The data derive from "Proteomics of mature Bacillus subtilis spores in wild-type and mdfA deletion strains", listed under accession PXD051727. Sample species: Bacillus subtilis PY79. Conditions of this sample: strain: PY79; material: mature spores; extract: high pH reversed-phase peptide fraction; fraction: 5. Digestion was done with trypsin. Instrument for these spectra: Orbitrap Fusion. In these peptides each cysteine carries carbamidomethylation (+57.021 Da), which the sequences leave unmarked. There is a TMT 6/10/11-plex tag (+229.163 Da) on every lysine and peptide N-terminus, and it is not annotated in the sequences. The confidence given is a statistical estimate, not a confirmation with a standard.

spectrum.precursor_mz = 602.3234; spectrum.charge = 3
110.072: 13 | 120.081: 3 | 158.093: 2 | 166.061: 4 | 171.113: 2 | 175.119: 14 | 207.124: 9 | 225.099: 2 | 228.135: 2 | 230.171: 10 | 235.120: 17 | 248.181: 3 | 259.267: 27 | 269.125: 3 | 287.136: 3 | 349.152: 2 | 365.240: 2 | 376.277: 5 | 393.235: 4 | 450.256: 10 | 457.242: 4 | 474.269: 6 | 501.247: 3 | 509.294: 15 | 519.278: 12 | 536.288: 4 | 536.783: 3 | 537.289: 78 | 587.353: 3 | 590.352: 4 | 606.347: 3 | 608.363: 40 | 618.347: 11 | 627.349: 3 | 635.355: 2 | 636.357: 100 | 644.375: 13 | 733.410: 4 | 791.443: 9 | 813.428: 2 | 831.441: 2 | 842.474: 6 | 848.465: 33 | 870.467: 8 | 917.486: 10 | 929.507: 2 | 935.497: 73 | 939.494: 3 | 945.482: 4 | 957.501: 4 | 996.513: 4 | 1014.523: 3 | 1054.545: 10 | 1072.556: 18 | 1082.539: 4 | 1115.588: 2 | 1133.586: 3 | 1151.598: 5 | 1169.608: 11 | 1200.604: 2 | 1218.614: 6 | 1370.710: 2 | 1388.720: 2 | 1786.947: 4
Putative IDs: {"YGSVPHSGFGLGLER": "99%"}
Molecular formula: C79[13C]4H126N21[15N]O23
Calculated monoisotopic mass: 1803.9471 Da
Error: +0.7 ppm
Bond coverage: 13 of 14
Protein: Asparagine--tRNA ligase (asnS, P39772)
Protein's organism: Bacillus subtilis
Measured neutral mass: 1803.948 Da
Stretches of unproven order: L13-E14
Annotated peaks: {"636.357": "b4", "537.289": "b3", "935.497": "y9", "608.363": "a4", "848.465": "y8", "1072.556": "y10", "235.120": "int(PH)", "509.294": "a3", "175.119": "y1", "110.072": "H immonium", "644.375": "y6", "519.278": "b3-18", "618.347": "b4-18", "1169.608": "y11", "1054.545": "y10-18", "917.486": "y9-18", "230.171": "tag ion", "450.256": "b2", "791.443": "y7", "207.124": "int(PH-28)", "870.467": "b6", "1218.614": "b10", "474.269": "y4", "842.474": "a6", "1151.598": "y11-18", "996.513": "b8-18", "733.410": "b5", "393.235": "b1", "957.501": "b7", "457.242": "y4-17", "287.136": "y2-17", "1014.523": "b8", "587.353": "y5", "120.081": "F immonium", "939.494": "b7-18", "536.783": "y10^2+", "627.349": "y6-17", "225.099": "int(HS)", "1200.604": "b10-18", "1388.720": "b12", "929.507": "a7", "349.152": "int(SGFG)", "158.093": "y1-17", "365.240": "a1", "831.441": "y8-17", "171.113": "int(GL)", "228.135": "int(GLG)", "1370.710": "b12-18"}